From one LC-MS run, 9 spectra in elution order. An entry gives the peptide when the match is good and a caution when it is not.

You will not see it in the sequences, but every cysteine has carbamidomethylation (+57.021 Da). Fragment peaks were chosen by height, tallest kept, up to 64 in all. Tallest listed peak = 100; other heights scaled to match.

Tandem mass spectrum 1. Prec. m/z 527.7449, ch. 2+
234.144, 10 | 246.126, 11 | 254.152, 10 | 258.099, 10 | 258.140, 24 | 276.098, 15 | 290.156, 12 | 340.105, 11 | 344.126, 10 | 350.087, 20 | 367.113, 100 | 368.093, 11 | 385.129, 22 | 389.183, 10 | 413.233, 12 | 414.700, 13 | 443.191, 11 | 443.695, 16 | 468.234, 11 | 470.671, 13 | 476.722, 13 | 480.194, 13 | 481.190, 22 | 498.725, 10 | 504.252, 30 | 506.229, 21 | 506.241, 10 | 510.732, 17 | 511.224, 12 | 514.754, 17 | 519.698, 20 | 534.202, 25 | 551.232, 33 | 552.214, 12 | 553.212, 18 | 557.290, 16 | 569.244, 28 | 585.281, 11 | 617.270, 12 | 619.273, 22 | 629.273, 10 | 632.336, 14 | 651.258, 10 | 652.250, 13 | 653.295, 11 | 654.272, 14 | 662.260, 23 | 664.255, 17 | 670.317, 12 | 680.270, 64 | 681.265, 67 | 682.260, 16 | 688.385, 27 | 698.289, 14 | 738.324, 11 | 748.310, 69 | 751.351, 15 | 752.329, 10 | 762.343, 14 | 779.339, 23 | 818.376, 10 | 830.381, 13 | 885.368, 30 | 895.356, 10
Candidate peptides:
- S[Dehydrated]HCIAEVEK, probability 65%
- SHCIAE[Dehydrated]VEK, probability 15%
Peak annotations for the first candidate:
* 258.140 = y2-H2O
* 367.113 = b3
* 413.233 = int IAEV
* 480.194 = b4
* 504.252 = y4
* 551.232 = b5
* 557.290 = y5-H2O
* 662.260 = b6-H2O
* 680.270 = b6
* 688.385 = y6
* 779.339 = b7

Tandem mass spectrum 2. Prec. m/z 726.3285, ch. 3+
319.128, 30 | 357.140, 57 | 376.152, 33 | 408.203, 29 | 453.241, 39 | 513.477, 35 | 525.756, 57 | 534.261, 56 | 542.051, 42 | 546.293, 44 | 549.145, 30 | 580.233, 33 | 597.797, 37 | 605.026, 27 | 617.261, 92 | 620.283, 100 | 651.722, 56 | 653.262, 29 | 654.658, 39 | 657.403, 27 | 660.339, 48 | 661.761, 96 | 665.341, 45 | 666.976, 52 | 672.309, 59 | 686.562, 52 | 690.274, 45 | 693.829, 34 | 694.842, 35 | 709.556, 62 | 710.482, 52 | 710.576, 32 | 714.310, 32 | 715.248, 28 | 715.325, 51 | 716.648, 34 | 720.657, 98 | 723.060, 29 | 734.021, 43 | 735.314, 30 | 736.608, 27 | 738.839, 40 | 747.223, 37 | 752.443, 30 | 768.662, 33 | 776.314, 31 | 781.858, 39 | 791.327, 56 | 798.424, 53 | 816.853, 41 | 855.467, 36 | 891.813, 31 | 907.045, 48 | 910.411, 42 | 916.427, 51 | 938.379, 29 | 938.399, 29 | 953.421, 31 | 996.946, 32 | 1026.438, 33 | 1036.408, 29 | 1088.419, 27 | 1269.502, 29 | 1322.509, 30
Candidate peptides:
- KGSSGKPGVGPDGDFSSPGSGHY, probability 90%
Elemental formula: C93H137N27O34 | Error: -8.5 ppm | Share of listed intensity explained: 24%
Peak annotations:
* 376.152 = y3
* 525.756 = b12-NH3++
* 617.261 = y6
* 661.761 = y13++
* 690.274 = y14++
* 693.829 = b15++
* 720.657 = prec-NH3+++
* 791.327 = y8
* 816.853 = y17++
* 855.467 = b10
* 938.399 = y9
* 1322.509 = y13

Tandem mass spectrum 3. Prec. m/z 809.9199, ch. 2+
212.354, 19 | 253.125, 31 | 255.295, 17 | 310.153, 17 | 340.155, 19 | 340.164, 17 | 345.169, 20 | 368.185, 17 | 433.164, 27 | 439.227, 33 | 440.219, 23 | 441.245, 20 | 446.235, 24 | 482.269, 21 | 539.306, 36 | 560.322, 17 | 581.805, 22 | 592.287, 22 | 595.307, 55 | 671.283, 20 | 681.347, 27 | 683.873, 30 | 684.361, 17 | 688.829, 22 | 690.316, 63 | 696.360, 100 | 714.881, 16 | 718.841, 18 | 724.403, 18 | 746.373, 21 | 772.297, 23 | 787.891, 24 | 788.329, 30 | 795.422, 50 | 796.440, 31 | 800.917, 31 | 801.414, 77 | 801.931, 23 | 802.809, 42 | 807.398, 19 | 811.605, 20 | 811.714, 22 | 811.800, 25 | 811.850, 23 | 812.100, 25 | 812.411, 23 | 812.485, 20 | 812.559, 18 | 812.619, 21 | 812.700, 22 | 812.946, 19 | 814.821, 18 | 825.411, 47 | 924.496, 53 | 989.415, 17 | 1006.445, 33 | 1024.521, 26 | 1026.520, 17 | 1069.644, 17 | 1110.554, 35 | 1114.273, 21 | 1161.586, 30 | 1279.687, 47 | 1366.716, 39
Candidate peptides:
- KESIHSIQGSIVSPH, probability 75%
Peak annotations:
* 253.125 = y2
* 340.164 = y3
* 345.169 = b3
* 439.227 = y4
* 581.805 = b11-H2O++
* 595.307 = b5
* 681.347 = y13++
* 683.873 = b13++
* 696.360 = y7
* 795.422 = b7
* 800.917 = prec-H2O++
* 801.414 = prec-NH3++
* 807.398 = y8-NH3
* 1024.521 = y10
* 1161.586 = y11
* 1279.687 = b12
* 1366.716 = b13

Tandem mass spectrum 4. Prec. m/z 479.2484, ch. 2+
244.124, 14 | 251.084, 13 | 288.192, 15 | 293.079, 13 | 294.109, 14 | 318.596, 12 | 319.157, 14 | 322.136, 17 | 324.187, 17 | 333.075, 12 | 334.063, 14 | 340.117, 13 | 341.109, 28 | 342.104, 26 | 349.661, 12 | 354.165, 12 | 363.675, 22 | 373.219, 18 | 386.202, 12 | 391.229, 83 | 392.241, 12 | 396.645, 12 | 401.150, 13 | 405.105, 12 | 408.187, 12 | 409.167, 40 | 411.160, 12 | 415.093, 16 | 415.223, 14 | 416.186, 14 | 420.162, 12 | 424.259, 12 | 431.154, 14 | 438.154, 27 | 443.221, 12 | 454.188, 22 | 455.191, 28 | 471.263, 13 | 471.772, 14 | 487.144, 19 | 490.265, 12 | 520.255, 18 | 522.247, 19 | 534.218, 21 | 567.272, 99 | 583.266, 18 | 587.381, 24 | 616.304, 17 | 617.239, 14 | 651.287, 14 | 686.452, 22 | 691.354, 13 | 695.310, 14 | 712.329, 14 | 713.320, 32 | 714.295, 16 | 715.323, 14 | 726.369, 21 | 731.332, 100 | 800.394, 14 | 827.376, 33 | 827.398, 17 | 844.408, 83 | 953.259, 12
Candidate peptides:
- LLN[Ammonia-loss]ENPFK, probability 40%
- LLNEN[Ammonia-loss]PFK, probability 5%
Peak annotations for the first candidate:
* 324.187 = b3
* 373.219 = y3-H2O
* 391.229 = y3
* 438.154 = int N[Ammonia-loss]ENP
* 454.188 = int LN[Ammonia-loss]EN
* 567.272 = b5
* 616.304 = y5-H2O
* 713.320 = y6-H2O
* 714.295 = y6-NH3
* 731.332 = y6
* 827.398 = y7-NH3
* 844.408 = y7

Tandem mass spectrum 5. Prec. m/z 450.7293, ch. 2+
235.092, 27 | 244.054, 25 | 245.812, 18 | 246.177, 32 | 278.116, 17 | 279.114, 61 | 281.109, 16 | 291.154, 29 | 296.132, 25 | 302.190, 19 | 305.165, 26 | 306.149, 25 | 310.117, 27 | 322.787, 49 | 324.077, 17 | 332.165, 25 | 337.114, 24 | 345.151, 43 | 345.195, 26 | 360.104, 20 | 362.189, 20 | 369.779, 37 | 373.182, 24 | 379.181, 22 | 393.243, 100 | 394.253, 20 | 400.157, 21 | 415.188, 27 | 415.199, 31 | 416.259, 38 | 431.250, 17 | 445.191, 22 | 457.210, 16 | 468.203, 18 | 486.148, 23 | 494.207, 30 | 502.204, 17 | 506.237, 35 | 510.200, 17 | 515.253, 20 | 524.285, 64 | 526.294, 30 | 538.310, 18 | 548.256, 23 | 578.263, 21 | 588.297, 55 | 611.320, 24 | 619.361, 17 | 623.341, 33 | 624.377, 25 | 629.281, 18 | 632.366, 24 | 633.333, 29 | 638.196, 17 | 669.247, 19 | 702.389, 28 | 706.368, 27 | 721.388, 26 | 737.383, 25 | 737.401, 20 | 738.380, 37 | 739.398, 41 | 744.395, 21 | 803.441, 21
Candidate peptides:
- YNVMFVK, probability 80%
Peak annotations:
* 246.177 = y2
* 278.116 = b2
* 393.243 = y3
* 524.285 = y4
* 623.341 = y5
* 737.401 = y6

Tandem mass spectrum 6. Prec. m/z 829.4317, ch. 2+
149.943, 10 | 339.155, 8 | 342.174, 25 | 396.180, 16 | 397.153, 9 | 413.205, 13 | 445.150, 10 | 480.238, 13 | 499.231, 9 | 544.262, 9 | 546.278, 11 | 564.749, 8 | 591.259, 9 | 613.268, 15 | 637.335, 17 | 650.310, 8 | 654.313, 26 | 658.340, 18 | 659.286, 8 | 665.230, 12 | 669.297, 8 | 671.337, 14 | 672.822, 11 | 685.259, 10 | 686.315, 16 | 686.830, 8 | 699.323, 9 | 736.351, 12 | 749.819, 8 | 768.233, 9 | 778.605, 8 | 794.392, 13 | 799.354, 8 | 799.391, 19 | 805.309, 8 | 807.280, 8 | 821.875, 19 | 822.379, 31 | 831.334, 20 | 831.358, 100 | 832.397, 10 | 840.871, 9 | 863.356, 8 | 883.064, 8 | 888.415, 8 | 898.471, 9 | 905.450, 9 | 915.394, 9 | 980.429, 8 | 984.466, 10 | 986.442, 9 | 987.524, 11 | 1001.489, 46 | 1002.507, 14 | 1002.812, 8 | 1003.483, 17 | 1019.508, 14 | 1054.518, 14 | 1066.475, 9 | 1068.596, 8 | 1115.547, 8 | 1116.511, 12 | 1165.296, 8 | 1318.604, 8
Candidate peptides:
- PGAVQHGLVQPGVDQR, probability 50%
Peak annotations:
* 654.313 = y6-NH3
* 658.340 = y12-H2O++
* 671.337 = y6
* 799.391 = y7
* 898.471 = y8
* 987.524 = b10
* 1068.596 = y10

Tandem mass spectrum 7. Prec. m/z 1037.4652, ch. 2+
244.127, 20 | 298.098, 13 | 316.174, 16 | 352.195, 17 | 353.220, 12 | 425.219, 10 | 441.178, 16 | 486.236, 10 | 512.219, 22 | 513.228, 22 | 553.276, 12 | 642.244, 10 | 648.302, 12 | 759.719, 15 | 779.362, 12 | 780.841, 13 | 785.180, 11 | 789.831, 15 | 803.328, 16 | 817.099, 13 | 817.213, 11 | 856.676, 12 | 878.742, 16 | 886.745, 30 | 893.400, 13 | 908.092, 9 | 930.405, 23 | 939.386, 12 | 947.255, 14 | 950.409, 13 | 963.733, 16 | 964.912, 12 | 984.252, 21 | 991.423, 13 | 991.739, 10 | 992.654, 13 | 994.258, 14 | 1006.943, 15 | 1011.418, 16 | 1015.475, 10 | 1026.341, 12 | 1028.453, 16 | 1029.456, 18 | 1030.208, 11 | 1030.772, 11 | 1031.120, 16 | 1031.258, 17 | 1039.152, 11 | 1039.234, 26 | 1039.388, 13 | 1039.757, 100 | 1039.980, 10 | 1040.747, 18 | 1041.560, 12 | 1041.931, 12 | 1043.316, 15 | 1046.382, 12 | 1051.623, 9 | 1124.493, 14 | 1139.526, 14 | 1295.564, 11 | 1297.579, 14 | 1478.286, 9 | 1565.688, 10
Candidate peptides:
- TIHCPEEASVGNPEGAFMK, probability 99%
Elemental formula: C88H136N24O30S2 | Error: -6.6 ppm | Share of listed intensity explained: 20%
Peak annotations:
* 352.195 = b3
* 425.219 = y3
* 512.219 = b4
* 513.228 = b9++
* 553.276 = y5
* 779.362 = y7
* 780.841 = b15-H2O++
* 789.831 = b15++
* 893.400 = y8
* 930.405 = y17++
* 1028.453 = prec-H2O++
* 1124.493 = b10
* 1295.564 = b12

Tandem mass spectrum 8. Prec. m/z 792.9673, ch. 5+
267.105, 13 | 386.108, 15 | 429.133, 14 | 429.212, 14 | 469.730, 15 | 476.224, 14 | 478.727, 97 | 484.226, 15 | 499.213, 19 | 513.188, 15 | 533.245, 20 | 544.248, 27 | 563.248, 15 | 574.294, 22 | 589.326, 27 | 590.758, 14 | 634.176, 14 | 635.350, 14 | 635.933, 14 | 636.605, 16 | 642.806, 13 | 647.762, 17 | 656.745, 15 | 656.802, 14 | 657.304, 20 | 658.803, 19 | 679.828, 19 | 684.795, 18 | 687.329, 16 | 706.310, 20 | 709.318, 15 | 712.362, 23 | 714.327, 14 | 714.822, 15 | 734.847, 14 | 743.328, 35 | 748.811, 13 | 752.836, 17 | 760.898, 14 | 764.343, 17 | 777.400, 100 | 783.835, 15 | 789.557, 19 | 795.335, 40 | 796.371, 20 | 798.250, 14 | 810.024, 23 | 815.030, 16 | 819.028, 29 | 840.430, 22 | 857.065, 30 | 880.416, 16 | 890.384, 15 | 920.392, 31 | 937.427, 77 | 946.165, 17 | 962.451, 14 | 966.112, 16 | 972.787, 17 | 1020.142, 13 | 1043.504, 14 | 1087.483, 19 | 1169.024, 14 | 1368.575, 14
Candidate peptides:
- GTRCIHSGAM[Oxidation]PQNYQDSLGHEVIVNNQCSTNSLQK isolated at M+1, probability 60%
Peak annotations:
* 476.224 = b13+++
* 533.245 = y9++
* 544.248 = b10++
* 589.326 = y5
* 656.802 = b12++
* 657.304 = b12++ M+1
* 777.400 = y7
* 795.335 = b14++
* 819.028 = b22+++
* 920.392 = y8-NH3
* 937.427 = y8
* 1087.483 = b10

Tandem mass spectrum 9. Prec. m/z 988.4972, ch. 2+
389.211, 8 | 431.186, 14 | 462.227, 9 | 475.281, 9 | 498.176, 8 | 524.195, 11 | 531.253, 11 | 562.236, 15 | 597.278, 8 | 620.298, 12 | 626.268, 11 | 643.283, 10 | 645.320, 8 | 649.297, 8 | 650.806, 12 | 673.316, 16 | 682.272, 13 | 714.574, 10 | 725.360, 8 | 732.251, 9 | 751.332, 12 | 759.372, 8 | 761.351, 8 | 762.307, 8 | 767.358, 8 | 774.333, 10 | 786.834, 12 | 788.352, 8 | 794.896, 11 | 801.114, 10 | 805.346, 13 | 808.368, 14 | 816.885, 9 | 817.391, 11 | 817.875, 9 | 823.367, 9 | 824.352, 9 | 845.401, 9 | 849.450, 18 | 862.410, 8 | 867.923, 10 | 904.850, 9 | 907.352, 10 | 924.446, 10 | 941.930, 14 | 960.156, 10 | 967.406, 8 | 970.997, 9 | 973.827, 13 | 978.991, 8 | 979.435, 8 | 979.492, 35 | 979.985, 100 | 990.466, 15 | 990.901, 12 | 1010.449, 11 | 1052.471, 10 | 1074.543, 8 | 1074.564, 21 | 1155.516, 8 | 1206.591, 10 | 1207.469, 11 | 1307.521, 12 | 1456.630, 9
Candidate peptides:
- QIFAPDVPQMHVIDHTK, probability 25%
- RPSDLRQHERTHSAER isolated at M+1, probability 10%
Peak annotations for the first candidate:
* 389.211 = b3
* 849.450 = y7
* 867.923 = y15++
* 979.492 = prec-H2O++
* 979.985 = prec-NH3++

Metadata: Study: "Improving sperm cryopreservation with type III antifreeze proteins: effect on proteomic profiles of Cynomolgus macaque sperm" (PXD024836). Digested with trypsin. These spectra were measured on timsTOF Pro.